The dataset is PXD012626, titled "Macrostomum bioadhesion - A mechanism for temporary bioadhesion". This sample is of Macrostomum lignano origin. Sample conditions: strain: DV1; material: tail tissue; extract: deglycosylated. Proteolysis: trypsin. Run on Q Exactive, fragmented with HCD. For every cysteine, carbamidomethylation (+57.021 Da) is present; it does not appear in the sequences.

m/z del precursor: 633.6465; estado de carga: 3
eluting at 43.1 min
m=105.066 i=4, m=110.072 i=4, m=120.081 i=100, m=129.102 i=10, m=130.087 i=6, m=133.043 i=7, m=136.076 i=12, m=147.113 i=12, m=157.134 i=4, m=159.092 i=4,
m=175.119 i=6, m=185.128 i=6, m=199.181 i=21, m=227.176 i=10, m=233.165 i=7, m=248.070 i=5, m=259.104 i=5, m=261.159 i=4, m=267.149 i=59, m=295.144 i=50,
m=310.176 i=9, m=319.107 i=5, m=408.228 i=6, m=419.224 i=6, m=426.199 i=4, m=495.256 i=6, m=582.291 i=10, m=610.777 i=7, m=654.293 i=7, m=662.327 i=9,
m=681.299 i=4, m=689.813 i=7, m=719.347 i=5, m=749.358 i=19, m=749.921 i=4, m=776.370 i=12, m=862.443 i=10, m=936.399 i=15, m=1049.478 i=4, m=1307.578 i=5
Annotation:
y(1): 147.11
y(2): 310.18
y(5): 495.26
y(6): 582.29
y(7): 719.35
y(8): 776.37
y(9): 936.40
y(10): 1049.48
y(12)^2: 610.78
y(13): 1307.58
y(13)^2: 654.29
y(14)^2: 689.81
b(2): 295.14
b(3): 408.23
y(1)-18: 129.10
y(1)-17: 130.09
y(14)-17^2: 681.30
a(2): 267.15
internal IA-28: 157.13
internal IA: 185.13
internal II-28: 199.18
internal II: 227.18
internal FI-28: 233.17
internal SGN: 259.10
internal FI: 261.16
imm. H: 110.07
imm. F: 120.08
imm. C(cam): 133.04
imm. Y: 136.08
Sequence: FFIIASGNLCGHSGGAYK (confident)
Modified residues: only the fixed ones; Molecular formula: C86H127N23O24S; Monoisotopic mass: 1897.9145 Da; Intensity explained: 84%; Bonds covered: 13 of 17; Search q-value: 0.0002; Observed mass: 1897.918 Da; Stretches of unproven order: G7-N8, G14-A16